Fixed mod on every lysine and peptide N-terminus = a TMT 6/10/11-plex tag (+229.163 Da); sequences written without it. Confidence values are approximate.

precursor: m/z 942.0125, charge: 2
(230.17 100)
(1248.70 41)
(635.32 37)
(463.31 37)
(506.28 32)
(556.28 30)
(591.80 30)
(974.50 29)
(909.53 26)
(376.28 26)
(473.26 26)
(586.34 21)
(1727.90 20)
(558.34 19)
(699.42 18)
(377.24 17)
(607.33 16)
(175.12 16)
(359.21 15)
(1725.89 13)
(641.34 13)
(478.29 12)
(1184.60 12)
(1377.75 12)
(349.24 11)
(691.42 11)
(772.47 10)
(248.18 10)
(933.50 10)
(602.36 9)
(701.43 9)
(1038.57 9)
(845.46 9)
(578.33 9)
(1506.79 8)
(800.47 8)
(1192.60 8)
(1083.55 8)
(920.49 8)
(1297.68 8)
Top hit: FEEPLEHAVVINTR (secure)
PTMs: only the fixed ones
Mass error: -2.5 ppm
Share of listed intensity explained: 64%
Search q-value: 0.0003
Organism: Drosophila melanogaster
Ion assignments: [(175.12, "y1"), (230.17, "whole tag"), (349.24, "a1"), (377.24, "b1"), (478.29, "a2"), (506.28, "b2"), (556.28, "b7++"), (591.80, "b8++"), (602.36, "y5"), (607.33, "a3"), (635.32, "b3"), (641.34, "b9++"), (701.43, "y6"), (772.47, "y7"), (845.46, "b5"), (909.53, "y8"), (933.50, "parent-NH3++"), (974.50, "b6"), (1038.57, "y9"), (1248.70, "y11"), (1377.75, "y12"), (1506.79, "y13")]

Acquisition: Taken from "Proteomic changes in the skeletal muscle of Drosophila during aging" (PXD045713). This sample is of Drosophila melanogaster origin. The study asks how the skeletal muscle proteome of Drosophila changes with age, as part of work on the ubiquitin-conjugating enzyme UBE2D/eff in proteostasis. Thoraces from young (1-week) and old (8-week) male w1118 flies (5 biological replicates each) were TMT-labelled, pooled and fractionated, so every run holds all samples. Experimental condition: run type: fraction series; strain: w1118; material: thorax (skeletal muscle), male; mixed conditions: age 1 week and 8 weeks; fraction: 12. Proteolysis: trypsin. Fragmentation by HCD; spectra measured on Orbitrap Fusion.